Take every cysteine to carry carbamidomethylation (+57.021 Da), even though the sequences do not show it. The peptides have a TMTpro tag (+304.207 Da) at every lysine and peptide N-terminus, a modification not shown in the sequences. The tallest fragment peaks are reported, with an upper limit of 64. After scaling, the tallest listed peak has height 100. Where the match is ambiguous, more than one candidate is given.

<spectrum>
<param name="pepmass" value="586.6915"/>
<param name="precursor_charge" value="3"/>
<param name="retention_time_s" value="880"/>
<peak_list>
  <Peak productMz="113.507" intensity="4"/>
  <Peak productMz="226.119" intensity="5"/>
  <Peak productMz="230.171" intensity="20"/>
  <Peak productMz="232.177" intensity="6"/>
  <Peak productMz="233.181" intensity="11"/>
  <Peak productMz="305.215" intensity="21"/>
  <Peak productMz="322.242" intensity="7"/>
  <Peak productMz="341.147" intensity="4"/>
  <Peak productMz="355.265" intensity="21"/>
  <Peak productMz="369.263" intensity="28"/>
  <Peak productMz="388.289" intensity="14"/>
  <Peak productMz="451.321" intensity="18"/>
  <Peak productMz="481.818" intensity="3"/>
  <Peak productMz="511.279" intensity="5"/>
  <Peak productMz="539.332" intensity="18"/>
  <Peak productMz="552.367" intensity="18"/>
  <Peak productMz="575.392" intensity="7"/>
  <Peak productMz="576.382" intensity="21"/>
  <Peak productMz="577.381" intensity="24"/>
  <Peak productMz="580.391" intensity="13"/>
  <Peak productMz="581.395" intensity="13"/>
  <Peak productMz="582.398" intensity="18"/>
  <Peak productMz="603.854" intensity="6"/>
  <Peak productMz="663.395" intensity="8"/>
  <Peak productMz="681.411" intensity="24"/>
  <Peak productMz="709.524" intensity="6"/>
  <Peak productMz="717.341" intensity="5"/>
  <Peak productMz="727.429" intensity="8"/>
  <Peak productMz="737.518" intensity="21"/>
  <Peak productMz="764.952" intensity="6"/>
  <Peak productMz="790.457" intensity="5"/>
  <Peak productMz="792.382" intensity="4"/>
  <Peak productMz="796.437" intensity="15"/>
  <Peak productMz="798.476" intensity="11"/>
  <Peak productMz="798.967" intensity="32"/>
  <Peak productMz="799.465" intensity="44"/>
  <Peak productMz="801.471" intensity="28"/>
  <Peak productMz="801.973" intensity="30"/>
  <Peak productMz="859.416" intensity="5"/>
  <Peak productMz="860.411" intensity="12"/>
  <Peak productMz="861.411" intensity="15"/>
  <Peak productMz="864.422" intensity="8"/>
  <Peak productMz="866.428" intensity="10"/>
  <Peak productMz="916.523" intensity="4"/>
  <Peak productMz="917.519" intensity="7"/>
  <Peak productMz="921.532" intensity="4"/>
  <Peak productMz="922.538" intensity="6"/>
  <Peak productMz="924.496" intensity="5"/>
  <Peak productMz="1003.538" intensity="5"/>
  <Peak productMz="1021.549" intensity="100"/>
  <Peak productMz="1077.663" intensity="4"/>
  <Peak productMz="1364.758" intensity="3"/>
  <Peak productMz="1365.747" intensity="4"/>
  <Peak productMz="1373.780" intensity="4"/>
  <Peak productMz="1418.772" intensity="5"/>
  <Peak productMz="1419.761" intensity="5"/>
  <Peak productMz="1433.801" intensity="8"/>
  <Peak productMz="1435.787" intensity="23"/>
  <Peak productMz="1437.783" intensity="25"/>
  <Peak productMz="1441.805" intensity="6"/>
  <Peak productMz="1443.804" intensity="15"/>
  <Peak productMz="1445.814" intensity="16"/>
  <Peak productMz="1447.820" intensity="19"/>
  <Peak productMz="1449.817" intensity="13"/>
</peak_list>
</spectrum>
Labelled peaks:
ion	m/z
intact tag	305.215
int. PQD	341.147
b1^2	369.263
y1	451.321
b3^2	481.818
y6^2	511.279
b4^2	539.332
y2	552.367
b5^2	603.854
y3-18	663.395
y3	681.411
a1	709.524
b1	737.518
y4	796.437
y5	924.496
y6-18	1003.538
y6	1021.549
b4	1077.663
Hits:
1. KPQDETK (prob. 99%)
Chemical formula: C59[13C]21H135N13[15N]6O23
Calculated mass: 1757.0505 Da
Precursor error: +1.2 ppm
Intensity explained: 35%
Bonds covered: 6 of 6
Protein match: Nucleolar protein 11 (NOL11, Q9H8H0)
Protein positions: 567-573
Organism: Homo sapiens

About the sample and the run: The sample analysed here came from Homo sapiens. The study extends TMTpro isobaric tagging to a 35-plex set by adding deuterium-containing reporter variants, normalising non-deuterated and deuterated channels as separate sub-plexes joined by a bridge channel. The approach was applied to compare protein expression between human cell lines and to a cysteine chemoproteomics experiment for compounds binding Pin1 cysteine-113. The sample: material: cells. Digested with trypsin. The fragmentation method was HCD.